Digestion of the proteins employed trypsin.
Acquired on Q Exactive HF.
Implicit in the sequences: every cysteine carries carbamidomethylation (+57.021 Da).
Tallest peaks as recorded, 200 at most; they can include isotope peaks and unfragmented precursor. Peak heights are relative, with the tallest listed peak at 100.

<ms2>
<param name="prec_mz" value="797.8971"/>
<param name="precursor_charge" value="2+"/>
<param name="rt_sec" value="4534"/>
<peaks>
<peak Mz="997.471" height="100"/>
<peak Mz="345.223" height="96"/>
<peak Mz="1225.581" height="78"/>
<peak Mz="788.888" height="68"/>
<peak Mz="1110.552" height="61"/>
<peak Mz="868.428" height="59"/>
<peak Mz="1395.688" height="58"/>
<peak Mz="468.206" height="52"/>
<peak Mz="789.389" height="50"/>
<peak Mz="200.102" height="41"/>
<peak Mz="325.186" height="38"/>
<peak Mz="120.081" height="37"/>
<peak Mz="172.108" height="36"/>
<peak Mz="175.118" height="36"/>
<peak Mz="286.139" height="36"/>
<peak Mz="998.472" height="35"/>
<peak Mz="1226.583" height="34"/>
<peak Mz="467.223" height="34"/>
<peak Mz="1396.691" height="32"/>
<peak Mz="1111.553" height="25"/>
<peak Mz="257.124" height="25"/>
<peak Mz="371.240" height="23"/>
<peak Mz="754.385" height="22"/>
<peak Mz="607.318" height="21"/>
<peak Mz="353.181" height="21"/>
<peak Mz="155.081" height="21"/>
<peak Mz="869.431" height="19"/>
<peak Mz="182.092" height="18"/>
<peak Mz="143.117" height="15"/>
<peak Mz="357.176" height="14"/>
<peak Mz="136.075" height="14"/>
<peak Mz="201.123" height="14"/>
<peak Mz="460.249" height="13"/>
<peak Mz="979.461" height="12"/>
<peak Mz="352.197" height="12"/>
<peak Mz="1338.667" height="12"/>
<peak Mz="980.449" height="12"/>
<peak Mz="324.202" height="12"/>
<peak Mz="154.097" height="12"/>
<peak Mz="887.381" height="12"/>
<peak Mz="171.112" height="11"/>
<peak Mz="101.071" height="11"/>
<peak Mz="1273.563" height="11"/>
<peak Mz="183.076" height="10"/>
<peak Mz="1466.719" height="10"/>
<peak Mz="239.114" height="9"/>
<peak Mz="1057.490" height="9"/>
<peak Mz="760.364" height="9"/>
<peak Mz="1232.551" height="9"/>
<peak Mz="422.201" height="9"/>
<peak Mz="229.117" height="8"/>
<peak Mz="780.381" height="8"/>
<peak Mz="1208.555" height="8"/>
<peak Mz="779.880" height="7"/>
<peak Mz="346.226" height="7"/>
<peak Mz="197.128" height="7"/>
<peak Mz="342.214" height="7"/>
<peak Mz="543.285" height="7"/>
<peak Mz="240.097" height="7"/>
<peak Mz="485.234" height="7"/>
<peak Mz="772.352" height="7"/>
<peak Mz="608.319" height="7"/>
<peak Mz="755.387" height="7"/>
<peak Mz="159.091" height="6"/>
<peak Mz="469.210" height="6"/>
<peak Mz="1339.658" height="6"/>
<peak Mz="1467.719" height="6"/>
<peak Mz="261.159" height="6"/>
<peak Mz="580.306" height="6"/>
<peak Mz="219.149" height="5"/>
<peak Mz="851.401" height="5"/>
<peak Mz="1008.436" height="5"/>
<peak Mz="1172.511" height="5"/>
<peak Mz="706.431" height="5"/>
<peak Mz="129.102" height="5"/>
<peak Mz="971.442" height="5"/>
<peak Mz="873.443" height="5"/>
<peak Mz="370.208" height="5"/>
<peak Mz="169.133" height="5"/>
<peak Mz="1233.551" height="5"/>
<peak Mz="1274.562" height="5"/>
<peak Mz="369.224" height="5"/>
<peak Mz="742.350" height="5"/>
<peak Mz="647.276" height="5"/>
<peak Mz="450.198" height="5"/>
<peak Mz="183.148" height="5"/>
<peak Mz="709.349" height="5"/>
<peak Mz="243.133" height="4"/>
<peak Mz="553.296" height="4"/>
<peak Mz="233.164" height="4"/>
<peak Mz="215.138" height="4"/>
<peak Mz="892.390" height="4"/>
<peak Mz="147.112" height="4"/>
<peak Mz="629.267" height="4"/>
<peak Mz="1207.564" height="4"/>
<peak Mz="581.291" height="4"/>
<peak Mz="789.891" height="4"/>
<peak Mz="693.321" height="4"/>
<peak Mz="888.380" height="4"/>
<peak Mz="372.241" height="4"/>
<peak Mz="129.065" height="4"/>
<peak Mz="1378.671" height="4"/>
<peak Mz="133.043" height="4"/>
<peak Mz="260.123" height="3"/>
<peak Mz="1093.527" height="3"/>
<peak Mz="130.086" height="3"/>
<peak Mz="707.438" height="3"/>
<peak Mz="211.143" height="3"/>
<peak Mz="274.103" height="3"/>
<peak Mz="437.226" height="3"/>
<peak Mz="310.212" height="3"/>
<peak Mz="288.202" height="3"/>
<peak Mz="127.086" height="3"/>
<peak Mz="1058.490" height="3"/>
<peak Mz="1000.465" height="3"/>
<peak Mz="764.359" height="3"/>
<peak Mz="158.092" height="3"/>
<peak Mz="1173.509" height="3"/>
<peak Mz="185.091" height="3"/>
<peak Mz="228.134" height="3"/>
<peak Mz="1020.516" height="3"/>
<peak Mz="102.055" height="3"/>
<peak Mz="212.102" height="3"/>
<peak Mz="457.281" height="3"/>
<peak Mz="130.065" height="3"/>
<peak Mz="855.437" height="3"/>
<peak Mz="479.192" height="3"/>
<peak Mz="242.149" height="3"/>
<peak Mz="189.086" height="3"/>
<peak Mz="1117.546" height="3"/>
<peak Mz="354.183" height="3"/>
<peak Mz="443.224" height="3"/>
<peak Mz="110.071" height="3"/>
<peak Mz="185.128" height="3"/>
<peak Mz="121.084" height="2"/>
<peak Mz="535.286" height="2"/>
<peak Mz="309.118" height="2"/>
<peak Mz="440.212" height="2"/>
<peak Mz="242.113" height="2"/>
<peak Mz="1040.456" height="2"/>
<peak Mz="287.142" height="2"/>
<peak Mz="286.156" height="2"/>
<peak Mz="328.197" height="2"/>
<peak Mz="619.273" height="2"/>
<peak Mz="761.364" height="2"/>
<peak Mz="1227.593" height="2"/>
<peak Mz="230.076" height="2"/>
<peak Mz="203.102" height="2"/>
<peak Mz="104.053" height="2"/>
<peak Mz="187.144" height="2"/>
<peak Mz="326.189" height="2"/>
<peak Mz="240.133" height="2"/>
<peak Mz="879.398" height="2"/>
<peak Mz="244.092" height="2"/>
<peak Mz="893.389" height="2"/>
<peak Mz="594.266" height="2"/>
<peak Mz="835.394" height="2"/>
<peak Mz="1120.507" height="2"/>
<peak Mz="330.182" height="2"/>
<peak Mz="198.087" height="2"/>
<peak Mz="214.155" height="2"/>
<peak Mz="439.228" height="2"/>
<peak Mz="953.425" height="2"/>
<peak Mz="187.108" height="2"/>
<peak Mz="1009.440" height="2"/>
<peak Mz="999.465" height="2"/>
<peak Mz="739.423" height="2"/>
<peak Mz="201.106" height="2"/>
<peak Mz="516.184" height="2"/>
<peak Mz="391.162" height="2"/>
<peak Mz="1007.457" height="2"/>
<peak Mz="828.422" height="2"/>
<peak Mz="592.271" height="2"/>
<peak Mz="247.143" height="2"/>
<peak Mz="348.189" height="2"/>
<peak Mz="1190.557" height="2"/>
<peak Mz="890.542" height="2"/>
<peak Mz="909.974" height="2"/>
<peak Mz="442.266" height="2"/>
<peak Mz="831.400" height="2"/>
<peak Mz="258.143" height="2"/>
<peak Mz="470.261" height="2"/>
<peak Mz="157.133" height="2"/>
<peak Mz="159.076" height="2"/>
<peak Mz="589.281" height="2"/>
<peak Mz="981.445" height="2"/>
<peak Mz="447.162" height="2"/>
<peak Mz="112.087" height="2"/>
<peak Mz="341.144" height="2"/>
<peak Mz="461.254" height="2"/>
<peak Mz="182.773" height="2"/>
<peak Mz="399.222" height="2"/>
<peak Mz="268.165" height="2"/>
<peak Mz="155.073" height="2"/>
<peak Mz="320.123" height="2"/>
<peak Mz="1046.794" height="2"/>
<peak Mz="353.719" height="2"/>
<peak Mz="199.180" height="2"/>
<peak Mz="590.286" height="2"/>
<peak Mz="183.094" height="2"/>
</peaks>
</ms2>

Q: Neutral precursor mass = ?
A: 1593.780 Da. Working: subtract the proton mass 1.00728 from the m/z, then multiply by 2.

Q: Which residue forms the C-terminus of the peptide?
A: R, arginine.

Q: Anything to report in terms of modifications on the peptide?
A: No, nothing to report.

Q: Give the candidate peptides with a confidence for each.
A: {"QAGLDIENFFDGIR": "99%"}

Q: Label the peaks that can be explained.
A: y_1 175.118; y_2 288.202; y_3 345.223; y_4 460.249; y_5 607.318; y_6 754.385; y_7 868.428; y_8 997.471; y_9 1110.552; y_10 1225.581; y_11 1338.667; y_12 1395.688; y_13 1466.719; b_2 200.102; b_3 257.124; b_4 370.208; b_5 485.234; y_1-NH3 158.092; y_3-NH3 328.197; y_4-NH3 443.224; y_7-NH3 851.401; y_8-H2O 979.461; y_8-NH3 980.449; y_9-NH3 1093.527; y_10-H2O 1207.564; y_10-NH3 1208.555; y_12-NH3 1378.671; b_2-H2O 182.092; b_2-NH3 183.076; b_3-H2O 239.114; b_3-NH3 240.097; b_4-H2O 352.197; b_4-NH3 353.181; b_5-H2O 467.223; b_5-NH3 468.206; b_6-H2O 580.306; b_6-NH3 581.291; b_7-H2O 709.349; b_9-NH3 971.442; b_11-H2O 1232.551; a_1 101.071; a_2 172.108; a_4 342.214; precursor-H2O++ 788.888; internal AG 129.065; internal GL-CO 143.117; internal GL 171.112; internal LD-CO 201.123; internal IE-CO 215.138; internal LD 229.117; internal AGL 242.149; internal IE 243.133; internal EN 244.092; internal GLD 286.139; internal FDG 320.123; internal IEN 357.176; internal ENF 391.162; internal GLDI 399.222; immonium E 102.055; immonium R-NH3 112.087; immonium F 120.081; immonium F 13C 121.084; b_2-H2O 13C 183.094; b_2 13C 201.106; internal GLD 13C 287.142; y_3 13C 346.226; b_4-NH3 13C 354.183; y_4 13C 461.254; b_5-NH3 13C 469.210; y_5 13C 608.319; y_6 13C 755.387; precursor-H2O++ 13C 789.389; precursor-H2O++ 13C2 789.891; y_7 13C 869.431; y_8-NH3 13C 981.445; y_8 13C 998.472; y_9 13C 1111.553; y_10 13C 1226.583; y_10 13C2 1227.593; b_11-H2O 13C 1233.551; y_12 13C 1396.691; y_13 13C 1467.719

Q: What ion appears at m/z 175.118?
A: The ion y_1 accounts for m/z 175.118: the last residue (R), charge 1+.

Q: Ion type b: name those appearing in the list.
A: b2, b3, b4 and b5.

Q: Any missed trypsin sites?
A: Missed cleavages: none.